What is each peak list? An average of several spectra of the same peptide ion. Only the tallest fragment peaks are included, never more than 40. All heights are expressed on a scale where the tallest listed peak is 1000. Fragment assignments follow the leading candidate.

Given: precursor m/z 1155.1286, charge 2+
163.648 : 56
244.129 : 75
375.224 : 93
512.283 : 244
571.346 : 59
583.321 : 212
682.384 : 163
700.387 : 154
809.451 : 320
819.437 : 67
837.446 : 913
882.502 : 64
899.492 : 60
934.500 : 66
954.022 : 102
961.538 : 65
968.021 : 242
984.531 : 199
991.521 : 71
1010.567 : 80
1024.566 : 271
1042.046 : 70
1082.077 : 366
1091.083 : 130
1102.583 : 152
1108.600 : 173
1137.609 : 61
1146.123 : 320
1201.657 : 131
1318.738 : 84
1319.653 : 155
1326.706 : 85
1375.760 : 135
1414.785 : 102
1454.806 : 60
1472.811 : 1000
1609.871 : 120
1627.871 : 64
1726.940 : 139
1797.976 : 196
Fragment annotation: 1472.81 is y14 | 837.45 is b7 | 1082.08 is b20++ | 1146.12 is parent-H2O++ | 809.45 is a7 | 1024.57 is b19++ | 512.28 is y4 | 968.02 is b18++ | 583.32 is y5 | 984.53 is y18++ | 1797.98 is b17 | 1108.60 is y10 | 682.38 is y6 | 700.39 is b6 | 1726.94 is b16 | 1375.76 is y13 | 1201.66 is b11 | 1609.87 is y15 | 375.22 is y3 | 1318.74 is y12 | 244.13 is y2-H2O | 991.52 is b9 | 1042.05 is y19++ | 819.44 is b7-H2O | 934.50 is b8 | 882.50 is y8 | 1627.87 is b15 | 1454.81 is y14-H2O | 899.49 is b17++ | 571.35 is b5
First choice: LIDKTEHPGPLPETVVAHLDK (confidence 0.99)
Matched intensity: 86%; Protein: S-adenosylmethionine decarboxylase proenzyme (speD, P0A7F6); Order not fixed by the main ion series: K4-T5, P10-L11, P12-E13, T14-V15

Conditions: The material is from Escherichia coli. The peptide ions were fragmented by HCD.